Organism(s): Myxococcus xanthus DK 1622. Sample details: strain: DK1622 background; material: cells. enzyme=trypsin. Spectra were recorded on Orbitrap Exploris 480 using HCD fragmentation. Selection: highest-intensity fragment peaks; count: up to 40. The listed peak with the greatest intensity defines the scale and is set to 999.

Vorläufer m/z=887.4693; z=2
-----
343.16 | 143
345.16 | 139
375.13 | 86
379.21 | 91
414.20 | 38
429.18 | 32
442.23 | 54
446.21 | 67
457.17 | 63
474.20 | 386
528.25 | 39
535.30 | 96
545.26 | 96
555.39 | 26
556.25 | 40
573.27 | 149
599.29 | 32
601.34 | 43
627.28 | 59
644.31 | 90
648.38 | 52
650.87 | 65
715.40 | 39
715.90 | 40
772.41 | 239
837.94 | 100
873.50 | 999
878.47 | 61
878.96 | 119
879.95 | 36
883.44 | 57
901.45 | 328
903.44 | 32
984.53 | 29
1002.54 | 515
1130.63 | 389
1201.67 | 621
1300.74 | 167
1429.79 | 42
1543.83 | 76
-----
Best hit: VMNEVAKEPQLGVFGR
ID confidence: 0.99
Modified residues: none
Error: -0.2 ppm
Matched intensity: 90%
Backbone bonds with an ion: 11 of 15
Source protein: NADH dehydrogenase I, G subunit (MXAN_2728, Q1D8S8)
Organism: Myxococcus xanthus
Stretches of unproven order: P9-Q10, G12-V13, F14-R16
Peak assignments: internal-NEV (343.16); b3 (345.16); internal-MNE (375.13); y3 (379.21); internal-NEVA (414.20); a4 (446.21); b4-NH3 (457.17); b4 (474.20); y5 (535.30); b5-NH3 (556.25); b5 (573.27); y11^2 (601.34); b6-NH3 (627.28); b6 (644.31); y6 (648.38); y12^2 (650.87); y13^2 (715.40); y13^2+i (715.90); y15^2 (837.94); y8 (873.50); prec-H2O^2 (878.47); prec-NH3^2 (878.96); b8-H2O (883.44); b8 (901.45); y9-H2O (984.53); y9 (1002.54); y10 (1130.63); y11 (1201.67); y12 (1300.74); y13 (1429.79); y14 (1543.83)